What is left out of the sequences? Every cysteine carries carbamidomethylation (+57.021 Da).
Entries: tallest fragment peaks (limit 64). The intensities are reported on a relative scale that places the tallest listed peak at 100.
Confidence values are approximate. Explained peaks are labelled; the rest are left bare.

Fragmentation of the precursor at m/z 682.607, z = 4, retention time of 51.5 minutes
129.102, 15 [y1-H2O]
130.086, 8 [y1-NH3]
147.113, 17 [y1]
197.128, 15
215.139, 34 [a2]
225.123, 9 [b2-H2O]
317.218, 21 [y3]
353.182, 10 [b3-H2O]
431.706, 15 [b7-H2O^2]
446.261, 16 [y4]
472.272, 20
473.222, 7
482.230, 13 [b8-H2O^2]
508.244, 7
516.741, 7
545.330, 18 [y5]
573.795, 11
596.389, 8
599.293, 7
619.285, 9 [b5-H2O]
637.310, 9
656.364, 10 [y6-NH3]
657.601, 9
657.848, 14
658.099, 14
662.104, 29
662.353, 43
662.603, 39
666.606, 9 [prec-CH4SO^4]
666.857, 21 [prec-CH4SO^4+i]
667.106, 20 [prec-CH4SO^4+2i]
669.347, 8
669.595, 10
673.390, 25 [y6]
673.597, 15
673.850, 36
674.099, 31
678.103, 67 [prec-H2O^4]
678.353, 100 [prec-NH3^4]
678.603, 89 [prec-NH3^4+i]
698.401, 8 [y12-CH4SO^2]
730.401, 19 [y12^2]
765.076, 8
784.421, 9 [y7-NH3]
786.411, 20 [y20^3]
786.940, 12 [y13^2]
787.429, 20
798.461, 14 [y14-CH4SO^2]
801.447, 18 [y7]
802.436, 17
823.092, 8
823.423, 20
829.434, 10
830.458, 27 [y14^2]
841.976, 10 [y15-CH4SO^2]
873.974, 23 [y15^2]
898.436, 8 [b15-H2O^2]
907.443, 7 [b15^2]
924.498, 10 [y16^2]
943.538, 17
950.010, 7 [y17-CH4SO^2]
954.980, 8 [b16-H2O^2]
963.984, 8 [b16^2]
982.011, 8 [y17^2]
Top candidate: ELQHEKDTSSLLRM(ox)ELQQVEGLK, almost certain
Modifications: oxidation on M14
Chemical formula: C115H195N33O41S
Intensity explained: 63%
Cleavages seen: 14 of 22
Organism: Homo sapiens
Precursor neutral mass: 2726.399 Da

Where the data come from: organism=Homo sapiens. Digestion protease: trypsin. Dissociation method: HCD.